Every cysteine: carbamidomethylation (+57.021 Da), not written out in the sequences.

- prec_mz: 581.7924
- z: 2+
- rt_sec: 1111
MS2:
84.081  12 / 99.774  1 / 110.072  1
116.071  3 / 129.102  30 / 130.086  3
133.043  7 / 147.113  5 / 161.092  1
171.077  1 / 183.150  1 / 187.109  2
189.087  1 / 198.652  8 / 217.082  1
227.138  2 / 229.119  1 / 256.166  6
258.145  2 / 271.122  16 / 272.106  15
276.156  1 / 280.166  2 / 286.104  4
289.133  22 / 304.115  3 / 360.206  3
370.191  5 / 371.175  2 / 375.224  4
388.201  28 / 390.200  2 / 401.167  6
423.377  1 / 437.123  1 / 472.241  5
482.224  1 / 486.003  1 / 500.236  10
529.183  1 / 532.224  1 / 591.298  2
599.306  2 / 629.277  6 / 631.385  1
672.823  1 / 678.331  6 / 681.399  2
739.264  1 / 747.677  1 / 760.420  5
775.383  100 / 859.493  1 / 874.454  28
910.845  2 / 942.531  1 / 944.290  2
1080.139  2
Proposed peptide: CKVPSSEVEK
Posterior probability: 99%
Intensity explained: 84%
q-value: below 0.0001
Protein's organism: Schistosoma mansoni
Stretches of unproven order: C1-K2, S6-E7
Marked peaks: 84.081: imm(K-NH3); 129.102: y1-H2O; 130.086: y1-NH3; 133.043: a1; 147.113: y1; 189.087: SE-CO internal; 217.082: SE internal; 229.119: EV internal; 258.145: y2-H2O; 271.122: b2-H2O; 272.106: b2-NH3; 276.156: y2; 286.104: SSE-H2O internal; 289.133: b2; 304.115: SSE internal; 360.206: a3; 370.191: b3-H2O; 371.175: b3-NH3; 375.224: y3; 388.201: b3; 401.167: PSSE internal; 500.236: PSSEV internal; 591.298: y5; 629.277: PSSEVE internal; 678.331: y6; 775.383: y7; 874.454: y8

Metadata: Sample organism: Schistosoma mansoni. The sample: material: esophageal fragment; time: adult, 45 days after mouse infection. Enzyme used for proteolysis: trypsin.